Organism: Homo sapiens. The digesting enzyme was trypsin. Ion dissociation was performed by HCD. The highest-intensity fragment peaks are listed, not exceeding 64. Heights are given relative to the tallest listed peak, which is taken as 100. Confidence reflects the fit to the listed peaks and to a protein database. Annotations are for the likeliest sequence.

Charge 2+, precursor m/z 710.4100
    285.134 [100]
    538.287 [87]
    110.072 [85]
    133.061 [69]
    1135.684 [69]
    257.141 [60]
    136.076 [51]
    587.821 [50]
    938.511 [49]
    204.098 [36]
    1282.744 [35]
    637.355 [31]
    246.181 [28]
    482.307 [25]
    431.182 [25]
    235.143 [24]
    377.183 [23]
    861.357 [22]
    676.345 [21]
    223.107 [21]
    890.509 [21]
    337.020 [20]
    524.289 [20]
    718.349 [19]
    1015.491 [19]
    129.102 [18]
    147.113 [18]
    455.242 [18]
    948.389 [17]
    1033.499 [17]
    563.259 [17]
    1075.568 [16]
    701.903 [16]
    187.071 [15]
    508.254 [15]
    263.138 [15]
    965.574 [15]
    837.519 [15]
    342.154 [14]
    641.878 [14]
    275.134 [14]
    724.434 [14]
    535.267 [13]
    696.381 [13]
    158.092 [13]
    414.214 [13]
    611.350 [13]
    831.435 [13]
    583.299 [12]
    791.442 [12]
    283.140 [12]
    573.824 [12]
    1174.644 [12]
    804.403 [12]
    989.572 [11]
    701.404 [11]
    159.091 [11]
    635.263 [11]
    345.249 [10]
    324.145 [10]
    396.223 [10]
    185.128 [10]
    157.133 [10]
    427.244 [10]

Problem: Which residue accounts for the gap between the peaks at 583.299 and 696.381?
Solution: The gap is 113.082, which matches leucine or isoleucine (L/I), residue mass 113.084.

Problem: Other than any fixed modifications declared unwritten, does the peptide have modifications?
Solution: No modification to report.

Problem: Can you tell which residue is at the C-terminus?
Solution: That is lysine (K).

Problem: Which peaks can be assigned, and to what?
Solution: imm H 110.07; y1-H2O 129.10; y1 147.11; y2 246.18; a2 257.14; b2 285.13; b3-H2O 324.15; b3 342.15; y3 345.25; a4 427.24; b4 455.24; y4 482.31; b9 2+ 538.29; b5 583.30; b10 2+ 587.82; y5 611.35; b11 2+ 637.36; y11 2+ 641.88; b6 696.38; precursor-H2O 2+ 701.40; precursor-H2O 2+ isotope 701.90; y6 724.43; y7 837.52; b8 938.51; y8 965.57; b9 1075.57; y10 1135.68; b10 1174.64; y11 1282.74

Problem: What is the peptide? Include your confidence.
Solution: HFGLQILEHVVK
Chance of being right: 99%
Other candidates: none found